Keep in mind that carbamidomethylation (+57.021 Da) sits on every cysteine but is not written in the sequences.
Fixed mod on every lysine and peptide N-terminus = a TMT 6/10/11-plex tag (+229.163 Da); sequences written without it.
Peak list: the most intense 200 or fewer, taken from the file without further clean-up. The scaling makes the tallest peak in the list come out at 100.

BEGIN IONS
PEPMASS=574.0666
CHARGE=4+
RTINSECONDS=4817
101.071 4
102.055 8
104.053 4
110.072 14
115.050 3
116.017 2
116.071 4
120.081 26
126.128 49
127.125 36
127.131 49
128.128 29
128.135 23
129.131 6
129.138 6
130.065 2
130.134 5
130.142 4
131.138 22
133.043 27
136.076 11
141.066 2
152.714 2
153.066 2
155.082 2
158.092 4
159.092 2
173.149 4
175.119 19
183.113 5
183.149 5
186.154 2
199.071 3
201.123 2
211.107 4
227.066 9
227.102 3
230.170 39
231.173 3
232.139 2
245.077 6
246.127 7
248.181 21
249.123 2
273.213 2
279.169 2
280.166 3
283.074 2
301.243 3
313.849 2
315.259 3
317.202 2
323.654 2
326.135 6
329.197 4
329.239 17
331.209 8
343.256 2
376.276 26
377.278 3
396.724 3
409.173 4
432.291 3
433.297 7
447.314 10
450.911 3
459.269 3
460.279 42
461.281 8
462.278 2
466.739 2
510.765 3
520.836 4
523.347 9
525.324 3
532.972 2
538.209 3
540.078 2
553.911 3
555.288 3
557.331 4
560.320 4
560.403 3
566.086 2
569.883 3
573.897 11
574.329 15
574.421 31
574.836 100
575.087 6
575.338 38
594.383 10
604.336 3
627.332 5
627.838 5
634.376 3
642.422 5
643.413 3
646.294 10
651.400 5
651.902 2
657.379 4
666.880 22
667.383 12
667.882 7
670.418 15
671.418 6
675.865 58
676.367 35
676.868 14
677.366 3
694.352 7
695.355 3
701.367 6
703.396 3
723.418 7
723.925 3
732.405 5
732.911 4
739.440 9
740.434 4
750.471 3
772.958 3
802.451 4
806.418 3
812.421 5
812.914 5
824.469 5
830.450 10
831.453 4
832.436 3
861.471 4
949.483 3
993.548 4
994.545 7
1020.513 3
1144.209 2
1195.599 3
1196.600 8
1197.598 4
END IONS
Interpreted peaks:
  175.12 y1
  232.14 y2
  331.21 y3
  694.35 y6
  627.33 y9++
  675.87 y10++
  450.91 y10+++
  732.41 y11++
  812.42 y12++
  329.24 b1
  460.28 b2
  557.33 b3
  670.42 b4
  830.45 b5
  158.09 y1-NH3
  301.24 a1
  642.42 a4
  802.45 a5
  560.32 SKD internal
  657.38 PSKD internal
  102.06 imm(E)
  104.05 imm(M)
  133.04 imm(C(cam))
  136.08 imm(Y)
  230.17 intact tag
  126.13 tag reporter
  127.13 tag reporter
  127.13 tag reporter
  128.13 tag reporter
  128.14 tag reporter
  129.13 tag reporter
  129.14 tag reporter
  130.13 tag reporter
  130.14 tag reporter
  131.14 tag reporter
  231.17 intact tag isotope
  461.28 b2 isotope
  627.84 y9++ isotope
  671.42 b4 isotope
  676.37 y10++ isotope
  676.87 y10++ 2nd isotope
  677.37 y10++ 3rd isotope
  695.36 y6 isotope
  732.91 y11++ isotope
  831.45 b5 isotope
Candidate: VMPICLPSKDYAEVGR
Confidence: 99%
PTMs: only the fixed ones
Chemical formula: C96[13C]8H171N23[15N]2O28S2
Calculated mass: 2292.2376 Da
Cleavages seen: 11 of 15
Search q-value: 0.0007
Neutral mass: 2292.237 Da
Order not shown by the fragments: S8-D10, Y11-E13

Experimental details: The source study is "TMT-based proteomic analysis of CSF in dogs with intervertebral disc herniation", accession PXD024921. The sample was prepared from Canis lupus familiaris. Conditions of this sample: material: cerebrospinal fluid; multiplexed groups: intervertebral disc herniation and healthy control, with pooled internal standard. The digesting enzyme was trypsin. These spectra were measured on Q Exactive Plus.